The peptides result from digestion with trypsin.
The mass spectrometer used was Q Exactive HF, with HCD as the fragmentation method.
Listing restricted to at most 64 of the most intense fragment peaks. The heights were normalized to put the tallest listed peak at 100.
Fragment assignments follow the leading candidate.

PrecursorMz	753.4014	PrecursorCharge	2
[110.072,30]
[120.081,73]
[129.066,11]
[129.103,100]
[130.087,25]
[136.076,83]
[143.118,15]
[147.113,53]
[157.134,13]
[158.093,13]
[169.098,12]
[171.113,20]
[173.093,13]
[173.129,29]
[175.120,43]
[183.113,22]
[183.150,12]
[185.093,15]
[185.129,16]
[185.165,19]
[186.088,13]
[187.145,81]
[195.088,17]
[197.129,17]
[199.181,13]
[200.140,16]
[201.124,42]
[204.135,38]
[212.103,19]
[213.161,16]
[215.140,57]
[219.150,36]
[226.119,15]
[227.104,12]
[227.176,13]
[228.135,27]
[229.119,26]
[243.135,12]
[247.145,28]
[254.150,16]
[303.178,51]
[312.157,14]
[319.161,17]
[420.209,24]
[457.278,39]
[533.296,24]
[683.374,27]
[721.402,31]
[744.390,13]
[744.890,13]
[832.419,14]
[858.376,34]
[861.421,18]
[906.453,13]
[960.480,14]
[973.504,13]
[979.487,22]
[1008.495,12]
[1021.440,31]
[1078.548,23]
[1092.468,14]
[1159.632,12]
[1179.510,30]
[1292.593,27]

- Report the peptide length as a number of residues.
  The peptide has 14 residues.

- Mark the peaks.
  129.103 is y1-H2O, 130.087 is y1-NH3, 147.113 is y1, 183.113 is b2-NH3, 200.140 is b2, 204.135 is y2, 319.161 is y3, 420.209 is y4, 533.296 is y5, 721.402 is parent-CH4SO²⁺, 744.390 is parent-H2O²⁺, 744.890 is parent-NH3²⁺, 973.504 is b9, 1159.632 is y11

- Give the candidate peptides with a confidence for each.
  * KAM(+15.99)LDDIAVLTDGK (firm)

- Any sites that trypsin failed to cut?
  It contains 1, located after K1.